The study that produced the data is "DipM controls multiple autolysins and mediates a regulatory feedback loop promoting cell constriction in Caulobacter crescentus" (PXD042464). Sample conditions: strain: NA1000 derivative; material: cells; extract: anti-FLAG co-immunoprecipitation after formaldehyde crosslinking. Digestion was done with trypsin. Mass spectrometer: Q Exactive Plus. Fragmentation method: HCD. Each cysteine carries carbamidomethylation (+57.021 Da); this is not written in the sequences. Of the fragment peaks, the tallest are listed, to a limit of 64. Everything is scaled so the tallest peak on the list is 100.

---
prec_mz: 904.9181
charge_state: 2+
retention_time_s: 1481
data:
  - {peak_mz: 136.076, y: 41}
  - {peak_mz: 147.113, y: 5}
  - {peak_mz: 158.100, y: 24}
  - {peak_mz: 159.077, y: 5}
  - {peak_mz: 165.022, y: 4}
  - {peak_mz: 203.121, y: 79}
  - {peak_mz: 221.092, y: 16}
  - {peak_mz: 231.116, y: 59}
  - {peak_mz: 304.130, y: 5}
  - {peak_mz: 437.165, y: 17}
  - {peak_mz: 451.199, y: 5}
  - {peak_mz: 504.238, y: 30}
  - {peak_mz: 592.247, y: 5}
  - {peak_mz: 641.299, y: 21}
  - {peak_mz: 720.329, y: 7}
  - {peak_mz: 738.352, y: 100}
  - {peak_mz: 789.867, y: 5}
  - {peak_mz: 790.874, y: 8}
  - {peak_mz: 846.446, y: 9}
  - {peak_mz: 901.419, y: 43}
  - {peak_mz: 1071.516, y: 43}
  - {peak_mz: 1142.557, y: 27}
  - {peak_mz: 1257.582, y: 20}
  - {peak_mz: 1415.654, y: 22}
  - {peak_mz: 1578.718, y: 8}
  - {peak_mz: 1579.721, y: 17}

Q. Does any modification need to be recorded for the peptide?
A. No reportable modification.

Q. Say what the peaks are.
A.
y1: 147.113
y5: 504.238
y6: 641.299
y7: 738.352
y8: 901.419
y10: 1071.516
y11: 1142.557
y12: 1257.582
y14: 1415.654
y15: 1578.718
y15²⁺: 789.867
b2: 231.116
b4: 451.199
a2: 203.121
int GT: 159.077
int YG: 221.092
int YGTD: 437.165
int PHGDNA: 592.247
imm. Y: 136.076

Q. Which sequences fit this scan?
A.
1. MVYGTDAGIYPHGDNAK: confident, 99%

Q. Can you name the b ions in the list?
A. b2 and b4.

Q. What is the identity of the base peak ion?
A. Ion y7 is the peak at m/z 738.352: the last 7 residues (PHGDNAK), charge 1+.